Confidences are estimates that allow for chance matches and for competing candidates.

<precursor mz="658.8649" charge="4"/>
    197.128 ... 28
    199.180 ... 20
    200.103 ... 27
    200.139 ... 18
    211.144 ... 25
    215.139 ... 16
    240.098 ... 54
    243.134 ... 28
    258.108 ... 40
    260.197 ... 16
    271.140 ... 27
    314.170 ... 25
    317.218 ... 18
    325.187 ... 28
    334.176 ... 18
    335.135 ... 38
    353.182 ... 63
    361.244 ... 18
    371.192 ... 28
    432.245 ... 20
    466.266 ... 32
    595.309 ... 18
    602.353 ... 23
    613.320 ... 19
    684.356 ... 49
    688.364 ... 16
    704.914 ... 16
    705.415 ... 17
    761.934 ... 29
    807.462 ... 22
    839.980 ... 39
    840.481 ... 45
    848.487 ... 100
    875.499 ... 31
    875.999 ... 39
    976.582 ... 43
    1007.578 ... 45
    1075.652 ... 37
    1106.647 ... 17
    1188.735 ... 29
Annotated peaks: internal TL-H2O at 197.128 | internal AQ at 200.103 | internal TL at 215.139 | b2-H2O at 240.098 | internal IE at 243.134 | b2 at 258.108 | y2 at 260.197 | internal AAQ at 271.140 | internal IEA at 314.170 | internal GYI at 334.176 | internal NGY at 335.135 | b3-H2O at 353.182 | y3 at 361.244 | b3 at 371.192 | b4-H2O at 466.266 | b5-H2O at 595.309 | b5 at 613.320 | b6 at 684.356 | y13++ at 704.914 | y13++ isotope at 705.415 | y14++ at 761.934 | y16++ at 839.980 | y16++ isotope at 840.481 | y8 at 848.487 | y17++ at 875.499 | y17++ isotope at 875.999 | y9 at 976.582 | y10 at 1075.652 | y11 at 1188.735
Rank 1: EQIIEAAQAGVNGYIVKPFTAATLK
Assignment confidence: 0.99
Molecular formula: C120H194N30O36
Bond coverage: 14 of 24
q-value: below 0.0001
Protein's organism: Aliivibrio salmonicida
Precursor neutral mass: 2631.430 Da
Stretches of unproven order: E1-Q2, I4-E5, A7-Q8, G10-V11, G13-Y14, P18-A22, L24-K25

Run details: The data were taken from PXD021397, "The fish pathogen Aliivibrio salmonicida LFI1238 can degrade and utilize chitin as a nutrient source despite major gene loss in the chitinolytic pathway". The sample was prepared from Aliivibrio salmonicida LFI1238. Sample conditions: strain: LFI1238; medium: minimal medium with 1% beta-chitin as sole carbon source; time: mid-exponential phase. Peptides were produced with trypsin as the protease. Instrument: Q Exactive (fragmentation by HCD).